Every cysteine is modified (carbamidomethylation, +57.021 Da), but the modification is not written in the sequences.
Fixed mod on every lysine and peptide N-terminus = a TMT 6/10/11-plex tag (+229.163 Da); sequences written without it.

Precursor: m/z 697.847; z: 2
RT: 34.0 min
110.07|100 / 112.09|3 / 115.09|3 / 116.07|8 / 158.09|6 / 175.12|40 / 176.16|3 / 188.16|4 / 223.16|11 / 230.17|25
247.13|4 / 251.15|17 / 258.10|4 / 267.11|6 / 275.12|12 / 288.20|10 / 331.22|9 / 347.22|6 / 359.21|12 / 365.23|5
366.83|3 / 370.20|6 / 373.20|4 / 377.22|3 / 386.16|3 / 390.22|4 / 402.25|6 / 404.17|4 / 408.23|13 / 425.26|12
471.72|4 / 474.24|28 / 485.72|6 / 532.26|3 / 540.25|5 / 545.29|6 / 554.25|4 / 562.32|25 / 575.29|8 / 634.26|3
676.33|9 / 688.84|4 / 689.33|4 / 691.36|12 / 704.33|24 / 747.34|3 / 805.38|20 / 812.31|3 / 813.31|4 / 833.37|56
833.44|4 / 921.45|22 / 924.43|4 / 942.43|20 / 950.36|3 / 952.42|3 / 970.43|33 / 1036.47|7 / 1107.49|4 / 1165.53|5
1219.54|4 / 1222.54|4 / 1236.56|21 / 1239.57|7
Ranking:
1. EDTEEHHLR (99%)
Mods: only the fixed ones; Formula: C55[13C]4H92N17[15N]O21
Explained peaks: 175.12 -> y1; 288.20 -> y2; 425.26 -> y3; 562.32 -> y4; 691.36 -> y5; 921.45 -> y7; 1036.47 -> y8; 359.21 -> b1; 474.24 -> b2; 575.29 -> b3; 704.33 -> b4; 833.37 -> b5; 970.43 -> b6; 485.72 -> b6^2; 1107.49 -> b7; 554.25 -> b7^2; 158.09 -> y1-NH3; 408.23 -> y3-NH3; 545.29 -> y4-NH3; 952.42 -> b6-H2O; 331.22 -> a1; 676.33 -> a4; 805.38 -> a5; 942.43 -> a6; 688.84 -> prec-H2O^2; 689.33 -> prec-NH3^2; 223.16 -> int HL-CO; 247.13 -> int HH-CO; 251.15 -> int HL; 267.11 -> int EH; 275.12 -> int HH; 386.16 -> int EHH-H2O; 404.17 -> int EHH; 110.07 -> H immonium; 112.09 -> R-NH3 immonium; 230.17 -> intact tag

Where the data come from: The biological source of the sample is Homo sapiens. The sample: strain: MIA PaCa-2; material: cells. Digestion of the proteins employed trypsin. Instrument used: Q Exactive.